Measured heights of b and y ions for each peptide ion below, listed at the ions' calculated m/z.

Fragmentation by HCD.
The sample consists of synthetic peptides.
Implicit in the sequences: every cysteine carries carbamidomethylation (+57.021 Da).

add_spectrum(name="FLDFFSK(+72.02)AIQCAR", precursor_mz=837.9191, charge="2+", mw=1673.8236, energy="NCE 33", peaks={175.119: (0.914, "y1"), 261.160: (0.344, "b2"), 376.187: (1.000, "b3"), 523.255: (0.197, "b4"), 750.863: (0.114, "b12^2+")})

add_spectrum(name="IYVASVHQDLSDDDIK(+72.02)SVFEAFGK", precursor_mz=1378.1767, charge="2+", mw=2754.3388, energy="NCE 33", peaks={147.113: (0.294, "y1"), 204.134: (0.972, "y2"), 277.155: (0.873, "b2"), 351.203: (0.917, "y3"), 376.223: (0.507, "b3"), 422.240: (1.000, "y4"), 447.260: (0.142, "b4"), 534.292: (0.165, "b5"), 551.282: (0.452, "y5"), 698.351: (0.804, "y6"), 770.420: (0.326, "b7"), 779.855: (0.176, "b14^2+"), 797.419: (0.234, "y7"), 884.451: (0.419, "y8"), 1013.505: (0.441, "b9"), 1084.567: (0.259, "y9"), 1126.589: (0.278, "b10"), 1197.651: (0.113, "y10"), 1328.648: (0.198, "b12"), 1558.702: (0.562, "b14"), 1671.786: (0.383, "b15")})

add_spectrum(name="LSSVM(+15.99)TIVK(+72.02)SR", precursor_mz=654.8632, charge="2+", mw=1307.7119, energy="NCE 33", peaks={175.119: (0.381, "y1"), 201.123: (0.291, "b2"), 262.151: (0.214, "y2"), 288.155: (0.136, "b3"), 461.755: (0.072, "y7^2+"), 462.267: (0.442, "y3"), 561.336: (0.944, "y4"), 598.321: (0.047, "y10^2+"), 635.307: (0.045, "b6"), 674.420: (0.490, "y5"), 775.467: (1.000, "y6"), 922.503: (0.817, "y7"), 1021.571: (0.118, "y8"), 1108.603: (0.191, "y9"), 1195.635: (0.135, "y10")})

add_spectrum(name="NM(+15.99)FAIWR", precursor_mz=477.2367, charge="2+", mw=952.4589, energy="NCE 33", peaks={175.119: (0.999, "y1"), 262.086: (0.609, "b2"), 361.198: (0.363, "y2"), 409.154: (0.064, "b3"), 474.282: (0.472, "y3"), 480.191: (0.025, "b4"), 545.319: (0.932, "y4"), 692.388: (1.000, "y5"), 839.423: (0.033, "y6")})

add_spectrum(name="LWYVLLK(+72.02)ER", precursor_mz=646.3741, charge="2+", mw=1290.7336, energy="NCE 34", peaks={175.119: (0.350, "y1"), 300.171: (0.448, "b2"), 304.162: (0.052, "y2"), 463.234: (0.073, "b3"), 504.278: (0.125, "y3"), 562.302: (0.030, "b4"), 617.362: (0.255, "y4"), 730.446: (0.404, "y5"), 829.514: (0.412, "y6"), 992.578: (1.000, "y7"), 1178.657: (0.054, "y8")})

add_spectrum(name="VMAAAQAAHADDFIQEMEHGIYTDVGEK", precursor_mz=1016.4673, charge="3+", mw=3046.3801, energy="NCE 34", peaks={147.113: (0.775, "y1"), 231.116: (0.824, "b2"), 302.153: (0.808, "b3"), 333.177: (0.846, "y3"), 373.190: (0.558, "b4"), 432.245: (1.000, "y4"), 444.228: (0.262, "b5"), 559.777: (0.302, "y10^2+"), 648.320: (0.306, "y6"), 811.383: (0.535, "y7"), 981.489: (0.692, "y9"), 1118.548: (0.488, "y10")})